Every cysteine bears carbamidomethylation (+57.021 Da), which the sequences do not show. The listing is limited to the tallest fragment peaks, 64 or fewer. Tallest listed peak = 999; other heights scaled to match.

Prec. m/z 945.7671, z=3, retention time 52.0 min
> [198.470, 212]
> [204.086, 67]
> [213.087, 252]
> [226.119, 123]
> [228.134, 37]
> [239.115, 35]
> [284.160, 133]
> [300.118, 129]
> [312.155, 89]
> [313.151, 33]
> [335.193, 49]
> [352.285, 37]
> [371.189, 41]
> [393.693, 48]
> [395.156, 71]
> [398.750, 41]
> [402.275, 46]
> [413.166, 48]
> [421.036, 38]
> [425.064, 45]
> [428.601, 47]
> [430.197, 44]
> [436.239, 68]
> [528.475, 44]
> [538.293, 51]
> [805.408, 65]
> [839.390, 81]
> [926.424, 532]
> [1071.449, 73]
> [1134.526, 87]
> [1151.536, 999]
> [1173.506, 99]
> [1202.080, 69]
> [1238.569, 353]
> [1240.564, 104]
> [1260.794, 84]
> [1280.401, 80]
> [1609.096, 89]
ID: [+42.0106]-ASPDVGMAYHTPSQISPQSGNMTTSTK
Est. probability: 0.90
Modified residues: acetylation on the N-terminus; Elemental formula: C118H187N33O44S2; Calculated mass: 2834.2851 Da; Error: -2.0 ppm; Intensity explained: 65%; Bonds covered: 8 of 26; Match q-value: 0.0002
Assigned peaks: 1151.536 (y11), 926.424 (y9), 1238.569 (y12), 213.087 (int(PD)), 300.118 (int(SPD)), 226.119 (int(PQ)), 312.155 (int(PDV)), 839.390 (y8), 1071.449 (b10), 395.156 (b4-H2O), 436.239 (y4), 335.193 (y3), 413.166 (b4), 239.115 (int(HT)), 313.151 (int(PSQ))

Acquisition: The sample derives from Schistosoma mansoni. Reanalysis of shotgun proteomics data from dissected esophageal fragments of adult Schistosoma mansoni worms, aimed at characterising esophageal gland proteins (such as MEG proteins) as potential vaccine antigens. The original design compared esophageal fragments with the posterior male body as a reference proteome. Conditions of this sample: material: esophageal fragment of adult worm; time: adult, 45 days after mouse infection. Enzymatic digestion was performed using trypsin. Recorded on Q Exactive HF.